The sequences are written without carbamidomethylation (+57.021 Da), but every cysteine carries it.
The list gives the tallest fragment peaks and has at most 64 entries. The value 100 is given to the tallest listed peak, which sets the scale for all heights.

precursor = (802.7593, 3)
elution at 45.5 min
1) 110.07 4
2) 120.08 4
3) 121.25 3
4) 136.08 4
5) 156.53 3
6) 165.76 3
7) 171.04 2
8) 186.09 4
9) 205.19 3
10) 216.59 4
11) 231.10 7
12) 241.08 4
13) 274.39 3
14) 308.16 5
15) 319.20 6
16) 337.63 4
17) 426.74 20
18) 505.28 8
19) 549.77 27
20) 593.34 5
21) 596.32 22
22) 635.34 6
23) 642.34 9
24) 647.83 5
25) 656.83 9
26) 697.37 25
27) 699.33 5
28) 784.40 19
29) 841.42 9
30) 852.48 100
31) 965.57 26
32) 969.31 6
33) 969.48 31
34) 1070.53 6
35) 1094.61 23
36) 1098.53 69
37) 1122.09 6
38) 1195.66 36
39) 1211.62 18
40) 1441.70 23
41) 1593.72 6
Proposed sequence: (-17.03)-QRQSLTSGQELTEIPIHWTAK (99%)
PTMs: cyclisation to pyroglutamate on the N-terminus; Formula: C106H168N30O34; Error: +9.2 ppm; Explained intensity: 87%; Backbone bonds with an ion: 13 of 20; Neutral mass: 2405.256 Da; Stretches of unproven order: Q1-L5, P15-I16, T19-K21
Peaks accounted for:
319.20: y3
505.28: y4
642.34: y5
852.48: y7
426.74: y7(2+)
965.57: y8
1094.61: y9
1195.66: y10
596.32: b5
697.37: b6
784.40: b7
841.42: b8
969.48: b9
1098.53: b10
549.77: b10(2+)
1211.62: b11
656.83: b12(2+)
1441.70: b13
647.83: b12-H2O(2+)
1070.53: a10
186.09: GQ internal
231.10: TE internal
110.07: H immonium

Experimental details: organism=Homo sapiens. Protein digestion was performed with trypsin. Ions fragmented via HCD.